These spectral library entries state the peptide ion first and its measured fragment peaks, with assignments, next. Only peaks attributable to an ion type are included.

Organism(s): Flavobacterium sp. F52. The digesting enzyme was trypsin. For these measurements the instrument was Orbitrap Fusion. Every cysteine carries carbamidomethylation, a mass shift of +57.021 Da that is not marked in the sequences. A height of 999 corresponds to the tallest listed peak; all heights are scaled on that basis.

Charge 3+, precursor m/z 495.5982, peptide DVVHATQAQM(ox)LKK
237.1347 100 internal VH
347.1360 80 internal AQM(ox)
367.1851 77 b7-H2O++
367.7127 138 y6++
388.2912 326 y3
391.2101 197 y10+++
423.2321 126 y7-NH3++
424.2334 126 y11+++
451.2283 274 b4
482.2662 96 y8++
489.5975 130 parent-H2O+++
489.9294 173 parent-H2O+++ M+1
504.2497 61 b5-H2O
517.7837 294 y9++
522.2634 190 b5
577.3068 144 y10-H2O++
586.3138 999 y10++
605.3034 224 b6-H2O
623.3115 671 b6
627.3345 331 y11-NH3++
635.8466 929 y11++
717.3923 174 y6-NH3
733.3553 119 b7-H2O
734.4181 738 y6
751.3690 392 b7
862.4764 69 y7
963.5278 187 y8
1034.5658 207 y9
Confidence: 0.99

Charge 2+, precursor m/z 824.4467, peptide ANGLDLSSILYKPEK
373.2087 560 y3
454.1902 342 b5-NH3
484.2729 534 y4-NH3
501.2980 739 y4
566.3009 376 b6-H2O
567.2755 355 b6-NH3
637.8484 248 y11-H2O++
654.3112 389 b7-NH3
664.3615 453 y5
731.9132 717 y13++
751.3963 342 b14++
777.4454 735 y6
815.4469 359 parent-H2O++
815.9335 611 parent-NH3++
816.4344 999 parent-NH3++ M+1
854.4252 380 b9-NH3
977.5564 256 y8
1064.5889 739 y9
Confidence: 0.99

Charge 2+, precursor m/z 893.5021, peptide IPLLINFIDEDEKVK
324.2277 726 b3
437.3104 517 b4
550.3940 462 b5
618.3409 193 y5
747.3876 257 y6
820.4523 193 b14++
836.9587 999 y14++
884.9935 683 parent-NH3++
975.4991 233 y8
1122.5660 363 y9
Confidence: 0.99

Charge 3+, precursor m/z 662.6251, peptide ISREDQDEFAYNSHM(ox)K
398.1773 132 y6++
422.6924 206 b7++
433.6947 303 y7++
454.2392 114 y4-CH4SO
478.7066 114 b8-NH3++
487.2101 191 b8++
507.2249 118 y8++
518.2357 209 y4
552.2339 66 b9-NH3++
560.7463 275 b9++
562.7397 77 y9-H2O++
571.7517 92 y9++
572.2523 117 y9++ M+1
596.2633 151 b10++
601.2884 187 b5
614.2825 77 y5-H2O
632.2813 573 y5
641.2867 310 parent-CH4SO+++
656.6188 106 parent-H2O+++
656.9484 305 parent-NH3+++
729.3448 187 b6
731.3412 318 y6-CH4SO
778.3234 68 b13++
795.3428 753 y6
802.3803 366 y7-CH4SO
844.3752 463 b7
866.3806 622 y7
973.4191 999 b8
1013.4347 78 y8
1191.5299 180 b10
Confidence: 0.99

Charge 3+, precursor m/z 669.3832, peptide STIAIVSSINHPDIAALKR
284.1630 112 b3-H2O
302.1718 110 b3
373.2078 394 b4
468.2845 53 b5-H2O
486.2904 134 b5
567.8212 59 y10++
568.3188 70 y10++ M+1
624.3631 56 y11++
663.3812 39 parent-H2O+++
671.4566 39 y6
711.3920 650 y13++
752.4202 64 y14-NH3++
760.9269 999 y14++
817.4719 757 y15++
843.9816 39 y16-H2O++
852.9885 879 y16++
883.5341 300 y8
909.5338 143 y17++
910.0336 243 y17++ M+1
Confidence: 0.99